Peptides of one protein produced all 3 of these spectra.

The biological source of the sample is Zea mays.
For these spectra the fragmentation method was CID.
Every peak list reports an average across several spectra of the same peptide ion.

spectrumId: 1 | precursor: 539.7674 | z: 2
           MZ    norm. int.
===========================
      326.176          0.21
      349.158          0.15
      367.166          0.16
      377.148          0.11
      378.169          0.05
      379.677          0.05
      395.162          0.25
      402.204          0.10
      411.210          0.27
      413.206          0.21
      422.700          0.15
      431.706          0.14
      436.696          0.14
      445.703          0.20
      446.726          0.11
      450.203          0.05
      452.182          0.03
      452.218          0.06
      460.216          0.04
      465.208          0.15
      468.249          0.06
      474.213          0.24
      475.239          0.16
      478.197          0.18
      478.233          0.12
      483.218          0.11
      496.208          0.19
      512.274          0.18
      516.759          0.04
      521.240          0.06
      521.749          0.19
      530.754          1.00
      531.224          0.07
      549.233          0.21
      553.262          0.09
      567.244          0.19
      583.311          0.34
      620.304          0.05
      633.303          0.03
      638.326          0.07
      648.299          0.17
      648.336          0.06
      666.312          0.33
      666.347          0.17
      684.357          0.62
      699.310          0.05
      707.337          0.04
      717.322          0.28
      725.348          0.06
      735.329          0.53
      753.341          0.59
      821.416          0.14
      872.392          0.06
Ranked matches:
#1 EGAHTAVSHGL	near certain
Explained peaks: {"y3": 326.176, "a4": 367.166, "b4-H2O": 377.148, "b4": 395.162, "y8-H2O²⁺": 402.204, "y8²⁺": 411.210, "y4": 413.206, "b9-H2O²⁺": 436.696, "b9²⁺": 445.703, "y9²⁺": 446.726, "b10-H2O²⁺": 465.208, "b10²⁺": 474.213, "y10²⁺": 475.239, "b5-H2O": 478.197, "b5": 496.208, "y5": 512.274, "p-H2O²⁺": 530.754, "b6-H2O": 549.233, "b6": 567.244, "y6": 583.311, "b7-H2O": 648.299, "b7": 666.312, "y7-H2O": 666.347, "y7": 684.357, "a8": 725.348, "b8-H2O": 735.329, "b8": 753.341, "y8": 821.416, "b9-H2O": 872.392}

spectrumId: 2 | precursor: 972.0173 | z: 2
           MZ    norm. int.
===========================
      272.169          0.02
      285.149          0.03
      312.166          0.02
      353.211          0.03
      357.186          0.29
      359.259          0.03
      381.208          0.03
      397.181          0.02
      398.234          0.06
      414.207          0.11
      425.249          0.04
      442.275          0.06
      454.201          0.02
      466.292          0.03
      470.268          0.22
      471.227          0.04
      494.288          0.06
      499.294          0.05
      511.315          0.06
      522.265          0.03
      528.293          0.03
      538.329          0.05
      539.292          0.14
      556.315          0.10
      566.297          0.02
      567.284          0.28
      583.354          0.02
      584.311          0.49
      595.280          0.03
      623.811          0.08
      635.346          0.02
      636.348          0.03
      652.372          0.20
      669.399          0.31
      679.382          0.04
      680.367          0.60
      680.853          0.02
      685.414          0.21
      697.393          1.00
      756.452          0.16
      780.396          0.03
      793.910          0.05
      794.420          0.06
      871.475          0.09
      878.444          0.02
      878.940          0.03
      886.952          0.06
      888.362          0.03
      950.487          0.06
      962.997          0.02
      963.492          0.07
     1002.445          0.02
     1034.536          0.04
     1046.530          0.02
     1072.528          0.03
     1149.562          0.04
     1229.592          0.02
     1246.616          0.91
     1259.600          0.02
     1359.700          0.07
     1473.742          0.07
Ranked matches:
#1 GLWLNIPDYDAPTQLVK	near certain
Explained peaks: {"b3": 357.186, "y3": 359.259, "internal-WLN": 414.207, "a4": 442.275, "b4": 470.268, "a5": 556.315, "b5-H2O": 566.297, "b5-NH3": 567.284, "b5": 584.311, "y11²⁺": 623.811, "a6": 669.399, "b6-H2O": 679.382, "y6": 685.414, "b6": 697.393, "y7": 756.452, "y14²⁺": 793.910, "y14²⁺ 13C": 794.420, "y8": 871.475, "y15-NH3²⁺": 878.444, "y15-NH3²⁺ 13C": 878.940, "y15²⁺": 886.952, "p-H2O²⁺": 962.997, "p-NH3²⁺": 963.492, "y9": 1034.536, "b9": 1072.528, "y10": 1149.562, "y11-NH3": 1229.592, "y11": 1246.616, "y12": 1359.700, "y13": 1473.742}

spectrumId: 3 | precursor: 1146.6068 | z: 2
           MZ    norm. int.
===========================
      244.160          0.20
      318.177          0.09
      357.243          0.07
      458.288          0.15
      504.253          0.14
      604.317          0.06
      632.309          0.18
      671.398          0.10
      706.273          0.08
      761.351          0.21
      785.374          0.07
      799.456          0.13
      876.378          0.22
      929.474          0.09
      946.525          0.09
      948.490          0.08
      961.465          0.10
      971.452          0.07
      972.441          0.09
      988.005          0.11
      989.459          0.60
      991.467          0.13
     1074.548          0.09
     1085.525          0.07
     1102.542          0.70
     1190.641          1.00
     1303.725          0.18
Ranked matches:
#1 GIFWQEDIIPFFQNVTIPK	near certain
Explained peaks: {"y2": 244.160, "b3": 318.177, "y3": 357.243, "y4": 458.288, "b4": 504.253, "a5": 604.317, "b5": 632.309, "y6": 671.398, "b6": 761.351, "y7": 799.456, "b7": 876.378, "y8": 946.525, "a8": 961.465, "b8-H2O": 971.452, "b8-NH3": 972.441, "y16²⁺": 988.005, "b8": 989.459, "a9": 1074.548, "b9": 1102.542, "y10": 1190.641, "y11": 1303.725}

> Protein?
Probable UDP-arabinopyranose mutase 1 (UPTG, P80607).

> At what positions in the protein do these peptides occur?
EGAHTAVSHGL (166-176), GLWLNIPDYDAPTQLVK (175-191), GIFWQEDIIPFFQNVTIPK (289-307).

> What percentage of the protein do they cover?
The protein has 364 residues and they cover 45 of them (12%).